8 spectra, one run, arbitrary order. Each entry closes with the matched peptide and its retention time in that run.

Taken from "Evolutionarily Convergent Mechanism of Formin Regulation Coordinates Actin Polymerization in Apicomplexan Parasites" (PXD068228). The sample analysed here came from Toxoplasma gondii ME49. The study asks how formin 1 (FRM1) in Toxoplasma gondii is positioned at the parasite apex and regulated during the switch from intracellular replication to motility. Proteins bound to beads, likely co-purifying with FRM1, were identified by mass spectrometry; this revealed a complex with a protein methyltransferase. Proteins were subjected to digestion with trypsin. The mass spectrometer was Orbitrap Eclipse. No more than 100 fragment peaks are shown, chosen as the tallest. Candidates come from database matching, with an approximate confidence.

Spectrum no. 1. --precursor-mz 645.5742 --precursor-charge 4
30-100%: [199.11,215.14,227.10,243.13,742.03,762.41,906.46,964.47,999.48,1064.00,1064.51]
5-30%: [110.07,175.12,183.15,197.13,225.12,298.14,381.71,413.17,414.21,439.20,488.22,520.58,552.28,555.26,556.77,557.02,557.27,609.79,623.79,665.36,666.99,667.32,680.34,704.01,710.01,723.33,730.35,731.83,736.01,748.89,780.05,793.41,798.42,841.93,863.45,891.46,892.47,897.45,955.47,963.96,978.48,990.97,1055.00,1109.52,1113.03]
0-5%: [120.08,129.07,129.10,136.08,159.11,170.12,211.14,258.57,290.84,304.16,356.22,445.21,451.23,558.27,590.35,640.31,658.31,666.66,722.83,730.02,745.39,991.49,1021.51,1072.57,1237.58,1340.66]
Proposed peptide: EIIPEADESVRPQHSEPLTFER [99%]
Assigned peaks:
- 1064.51: y18^2 13C
- 999.48: y17^2
- 215.14: a2
- 742.03: y19^3
- 762.41: y6
- 1064.00: y18^2
- 243.13: b2
- 199.11: int PE-CO
- 964.47: y16^2 13C
- 227.10: int PE
- 906.46: y15^2
- 963.96: y16^2
- 841.93: y14^2
- 978.48: y8
- 175.12: y1
- 552.28: y4
- 1055.00: y18-H2O^2
- 557.02: y19^4 13C
- 225.12: b2-H2O
- 413.17: int PEAD
- 381.71: y6^2
- 298.14: int PEA
- 892.47: y7 13C
- 891.46: y7
- 110.07: imm(H)
- 557.27: y19^4 13C2
- 556.77: y19^4
- 748.89: y12^2
- 798.42: y13^2
- 897.45: y15-H2O^2
- 990.97: y17-NH3^2
- 183.15: int IP-CO
- 665.36: y5
- 1340.66: y11
- 666.66: y17^3
- 451.23: y3
- 120.08: imm(F)
- 745.39: y6-NH3
- 211.14: int IP
- 356.22: b3
- 304.16: y2
RT (min): 63.8

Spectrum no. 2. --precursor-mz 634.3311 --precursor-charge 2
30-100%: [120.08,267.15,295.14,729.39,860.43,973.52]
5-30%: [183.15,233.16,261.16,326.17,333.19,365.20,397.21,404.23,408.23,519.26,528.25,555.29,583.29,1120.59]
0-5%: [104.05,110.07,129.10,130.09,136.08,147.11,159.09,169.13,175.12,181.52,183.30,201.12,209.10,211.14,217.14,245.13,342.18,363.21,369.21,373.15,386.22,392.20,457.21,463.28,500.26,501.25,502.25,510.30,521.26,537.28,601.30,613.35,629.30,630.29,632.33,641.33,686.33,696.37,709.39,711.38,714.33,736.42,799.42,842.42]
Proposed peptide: FFLMPIDAWK [99%]
Assigned peaks:
- 729.39: y6
- 267.15: a2
- 295.14: b2
- 120.08: imm(F)
- 973.52: y8
- 860.43: y7
- 408.23: b3
- 397.21: int PIDA
- 519.26: y4
- 326.17: int PID
- 404.23: y3
- 583.29: int PIDAW
- 365.20: y6^2
- 333.19: y2
- 1120.59: y9
- 183.15: int PI-CO
- 233.16: int FL-CO
- 261.16: int FL
- 147.11: y1
- 217.14: int LM-CO
- 632.33: y5
- 159.09: imm(W)
- 711.38: y6-H2O
- 457.21: int MPID
- 501.25: y4-H2O
- 373.15: int DAW
- 842.42: y7-H2O
- 245.13: int LM
- 129.10: y1-H2O
- 211.14: int PI
- 342.18: int LMP
- 521.26: b4-H2O
- 130.09: y1-NH3
- 392.20: int FLM
- 104.05: imm(M)
RT (min): 106.0

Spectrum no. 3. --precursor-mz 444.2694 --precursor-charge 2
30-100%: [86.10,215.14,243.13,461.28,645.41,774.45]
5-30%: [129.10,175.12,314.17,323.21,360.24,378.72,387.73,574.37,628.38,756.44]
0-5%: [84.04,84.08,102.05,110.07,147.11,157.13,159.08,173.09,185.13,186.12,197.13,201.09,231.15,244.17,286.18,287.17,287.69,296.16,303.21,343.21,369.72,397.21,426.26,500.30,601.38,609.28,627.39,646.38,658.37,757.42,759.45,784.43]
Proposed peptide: IEALTGKR [99%]
Assigned peaks:
- 645.41: y6
- 86.10: imm(L/I)
- 774.45: y7
- 215.14: a2
- 243.13: b2
- 461.28: y4
- 574.37: y5
- 175.12: y1
- 314.17: b3
- 378.72: y7-H2O^2
- 360.24: y3
- 323.21: y6^2
- 756.44: y7-H2O
- 387.73: y7^2
- 628.38: y6-NH3
- 84.08: imm(K-NH3)
- 157.13: int AL-CO
- 102.05: imm(E)
- 231.15: y4^2
- 185.13: int AL
- 343.21: y3-NH3
- 201.09: int EA
- 627.39: y6-H2O
- 757.42: y7-NH3
- 186.12: int GK
- 287.69: y5^2
- 287.17: int TGK
- 159.08: int TG
- 84.04: imm(E-H2O)
- 173.09: int EA-CO
- 296.16: b3-H2O
- 303.21: y2
RT (min): 14.0

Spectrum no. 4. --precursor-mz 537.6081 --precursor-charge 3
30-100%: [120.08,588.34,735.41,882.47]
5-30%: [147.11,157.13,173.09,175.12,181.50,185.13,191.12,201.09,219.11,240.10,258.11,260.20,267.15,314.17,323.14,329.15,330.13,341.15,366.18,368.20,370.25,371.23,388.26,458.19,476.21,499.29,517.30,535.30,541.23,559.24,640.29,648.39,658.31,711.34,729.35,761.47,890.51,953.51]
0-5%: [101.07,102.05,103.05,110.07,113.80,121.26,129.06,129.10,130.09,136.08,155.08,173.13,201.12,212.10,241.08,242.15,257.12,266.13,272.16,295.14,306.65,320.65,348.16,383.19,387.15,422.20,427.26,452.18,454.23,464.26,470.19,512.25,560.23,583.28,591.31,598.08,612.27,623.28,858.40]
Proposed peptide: AEEQTVAFFAEQLK [99%]
Assigned peaks:
- 120.08: imm(F)
- 735.41: y6
- 588.34: y5
- 882.47: y7
- 953.51: y8
- 517.30: y4
- 559.24: b5
- 329.15: int AEQ
- 173.09: a2
- 201.09: b2
- 191.12: int AF-CO
- 541.23: b5-H2O
- 258.11: int EQ
- 729.35: b7
- 240.10: int EQ-H2O
- 388.26: y3
- 267.15: int FF-CO
- 658.31: b6
- 260.20: y2
- 371.23: y3-NH3
- 219.11: int AF
- 476.21: int FAEQ
- 640.29: b6-H2O
- 499.29: y4-H2O
- 711.34: b7-H2O
- 330.13: b3
- 147.11: y1
- 458.19: b4
- 370.25: y3-H2O
- 368.20: y6^2
- 366.18: int AFF
- 129.10: y1-H2O
- 858.40: b8-H2O
- 101.07: imm(Q)
- 173.13: int TV-CO
- 272.16: int TVA
- 242.15: int QL
- 201.12: int TV
- 387.15: int EEQ
- 348.16: int FAE
- 295.14: int FF
- 130.09: y1-NH3
- 102.05: imm(E)
RT (min): 83.7

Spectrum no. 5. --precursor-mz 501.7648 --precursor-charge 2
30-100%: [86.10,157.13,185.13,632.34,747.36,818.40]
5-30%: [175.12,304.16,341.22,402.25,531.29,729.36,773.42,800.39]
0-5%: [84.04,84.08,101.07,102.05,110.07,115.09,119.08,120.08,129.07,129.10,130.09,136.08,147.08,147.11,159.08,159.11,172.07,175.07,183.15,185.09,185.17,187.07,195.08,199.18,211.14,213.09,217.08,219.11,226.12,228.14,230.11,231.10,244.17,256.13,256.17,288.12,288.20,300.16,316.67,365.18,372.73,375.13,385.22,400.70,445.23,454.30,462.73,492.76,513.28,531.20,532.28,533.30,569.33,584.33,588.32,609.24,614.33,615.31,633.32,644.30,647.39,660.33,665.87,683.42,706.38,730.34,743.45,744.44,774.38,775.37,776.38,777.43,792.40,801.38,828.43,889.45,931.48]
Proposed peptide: ALAAKEDER [99%]
Assigned peaks:
- 818.40: y7
- 157.13: a2
- 86.10: imm(L/I)
- 747.36: y6
- 185.13: b2
- 729.36: y6-H2O
- 175.12: y1
- 800.39: y7-H2O
- 304.16: y2
- 84.08: imm(K-NH3)
- 365.18: y6-H2O^2
- 84.04: imm(E-H2O)
- 256.17: b3
- 102.05: imm(E)
- 730.34: y6-NH3
- 400.70: y7-H2O^2
- 931.48: y8
- 492.76: precursor-H2O^2
- 801.38: y7-NH3
Probably co-isolated: SSVC(cam)DIPPK/2 at m/z 501.75, with y1 147.11, b2 175.07, y2 244.17, y3 341.22, y4 454.30, y5 569.33, y7 828.43
RT (min): 26.8

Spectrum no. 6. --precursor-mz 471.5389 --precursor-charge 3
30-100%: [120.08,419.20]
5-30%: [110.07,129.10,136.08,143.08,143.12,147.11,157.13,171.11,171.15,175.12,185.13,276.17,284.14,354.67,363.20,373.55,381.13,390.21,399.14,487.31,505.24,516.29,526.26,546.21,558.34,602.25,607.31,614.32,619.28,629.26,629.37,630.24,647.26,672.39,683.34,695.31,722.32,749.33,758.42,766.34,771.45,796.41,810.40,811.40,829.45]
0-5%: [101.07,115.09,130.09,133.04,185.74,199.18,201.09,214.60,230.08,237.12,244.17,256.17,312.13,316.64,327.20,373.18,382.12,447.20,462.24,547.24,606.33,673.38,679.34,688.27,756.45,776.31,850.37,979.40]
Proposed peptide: C(cam)THFTFNDNTR [99%]
Assigned peaks:
- 120.08: imm(F)
- 619.28: y5
- 175.12: y1
- 505.24: y4
- 399.14: b3
- 602.25: y5-NH3
- 110.07: imm(H)
- 390.21: y3
- 647.26: b5
- 276.17: y2
- 629.26: b5-H2O
- 381.13: b3-H2O
- 546.21: b4
- 749.33: y6-NH3
- 766.34: y6
- 850.37: y7-NH3
- 373.18: y3-NH3
- 776.31: b6-H2O
- 133.04: a1
RT (min): 25.5

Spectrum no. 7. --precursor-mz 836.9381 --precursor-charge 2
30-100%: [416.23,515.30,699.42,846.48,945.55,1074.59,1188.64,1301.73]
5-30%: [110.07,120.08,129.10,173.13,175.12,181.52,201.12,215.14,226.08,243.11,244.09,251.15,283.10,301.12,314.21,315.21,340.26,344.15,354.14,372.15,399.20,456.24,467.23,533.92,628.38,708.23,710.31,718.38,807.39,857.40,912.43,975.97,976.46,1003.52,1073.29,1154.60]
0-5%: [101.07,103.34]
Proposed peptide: ENGALNEVFALVPGSR [99%]
Assigned peaks:
- 416.23: y4
- 846.48: y8
- 1188.64: y11
- 945.55: y9
- 699.42: y7
- 515.30: y5
- 1301.73: y12
- 1074.59: y10
- 283.10: b3-H2O
- 628.38: y6
- 175.12: y1
- 120.08: imm(F)
- 399.20: y4-NH3
- 710.31: b7-H2O
- 354.14: b4-H2O
- 467.23: b5-H2O
- 301.12: b3
- 372.15: b4
- 244.09: b2
- 456.24: int LNEV
- 226.08: b2-H2O
- 243.11: int NGA
RT (min): 96.5

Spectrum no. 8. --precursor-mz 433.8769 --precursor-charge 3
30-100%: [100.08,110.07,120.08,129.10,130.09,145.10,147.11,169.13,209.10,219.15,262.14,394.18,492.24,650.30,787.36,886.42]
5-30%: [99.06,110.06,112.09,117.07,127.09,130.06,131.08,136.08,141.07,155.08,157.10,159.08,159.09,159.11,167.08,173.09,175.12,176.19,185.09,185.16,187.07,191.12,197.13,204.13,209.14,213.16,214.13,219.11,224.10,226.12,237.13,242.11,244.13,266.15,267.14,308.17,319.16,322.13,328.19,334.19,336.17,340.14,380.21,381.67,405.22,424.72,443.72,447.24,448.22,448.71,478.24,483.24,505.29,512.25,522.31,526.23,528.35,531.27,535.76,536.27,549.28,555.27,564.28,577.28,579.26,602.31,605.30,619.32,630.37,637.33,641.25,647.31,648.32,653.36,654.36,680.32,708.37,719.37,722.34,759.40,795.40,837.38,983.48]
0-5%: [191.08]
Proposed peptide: ATGSPVHAMWDK [99%]
Assigned peaks:
- 787.36: y6
- 650.30: y5
- 394.18: y6^2
- 129.10: y1-H2O
- 110.07: imm(H)
- 145.10: a2
- 492.24: y8^2
- 147.11: y1
- 130.09: y1-NH3
- 262.14: y2
- 886.42: y7
- 448.22: y3
- 983.48: y8
- 579.26: y4
- 159.09: imm(W)
- 173.09: b2
- 224.10: int GSP-H2O
- 405.22: int PVHA
- 555.27: y10-H2O^2
- 340.14: int HAM
- 536.27: int PVHAM
- 334.19: int PVH
- 443.72: y7^2
- 155.08: b2-H2O
- 564.28: y10^2
- 535.76: y9^2
- 483.24: y8-H2O^2
- 308.17: int VHA
- 526.23: int HAMW
- 242.11: int GSP
- 244.13: y2-H2O
- 722.34: int PVHAMW
RT (min): 32.9